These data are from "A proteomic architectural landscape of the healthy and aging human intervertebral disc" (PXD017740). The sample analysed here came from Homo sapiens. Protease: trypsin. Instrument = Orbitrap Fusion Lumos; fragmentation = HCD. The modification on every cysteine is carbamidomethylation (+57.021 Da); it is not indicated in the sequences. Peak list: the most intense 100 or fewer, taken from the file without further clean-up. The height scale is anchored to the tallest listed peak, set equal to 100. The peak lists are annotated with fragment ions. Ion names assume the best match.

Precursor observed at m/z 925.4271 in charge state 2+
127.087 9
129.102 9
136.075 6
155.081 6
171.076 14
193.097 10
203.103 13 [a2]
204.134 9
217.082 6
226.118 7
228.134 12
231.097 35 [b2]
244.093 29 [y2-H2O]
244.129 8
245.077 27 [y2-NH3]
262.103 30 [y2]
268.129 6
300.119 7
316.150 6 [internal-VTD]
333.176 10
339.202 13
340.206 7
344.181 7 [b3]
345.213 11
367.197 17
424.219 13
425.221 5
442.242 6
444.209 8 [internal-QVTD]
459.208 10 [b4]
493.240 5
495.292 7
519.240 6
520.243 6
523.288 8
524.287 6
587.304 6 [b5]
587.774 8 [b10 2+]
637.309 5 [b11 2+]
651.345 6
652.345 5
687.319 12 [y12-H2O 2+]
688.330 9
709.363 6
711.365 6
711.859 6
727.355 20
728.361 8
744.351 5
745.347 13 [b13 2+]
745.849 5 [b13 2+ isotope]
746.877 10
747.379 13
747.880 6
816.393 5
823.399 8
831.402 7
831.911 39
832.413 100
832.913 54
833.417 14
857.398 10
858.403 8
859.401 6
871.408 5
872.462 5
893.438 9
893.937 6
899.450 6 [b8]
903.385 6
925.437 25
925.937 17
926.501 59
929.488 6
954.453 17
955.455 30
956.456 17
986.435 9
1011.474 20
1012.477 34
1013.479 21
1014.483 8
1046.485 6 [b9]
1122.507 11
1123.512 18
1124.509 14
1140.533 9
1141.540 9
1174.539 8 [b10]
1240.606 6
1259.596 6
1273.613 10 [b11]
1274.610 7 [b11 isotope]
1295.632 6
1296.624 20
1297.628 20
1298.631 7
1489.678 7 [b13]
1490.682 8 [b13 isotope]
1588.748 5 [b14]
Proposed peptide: TEIDKPSQM(+15.99)QVTDVQD
ID confidence: high
Runners-up: TEIDKP(+15.99)SQMQVTDVQD - very low
The fragments leave the site open.
Modified residues: oxidation on M9 | Calculated mass: 1848.8411 Da | Error: -0.8 ppm | Organism: Homo sapiens | Measured neutral mass: 1848.840 Da | Residues the ladder does not order: T1-E2, P6-Q8, T12-D13, Q15-D16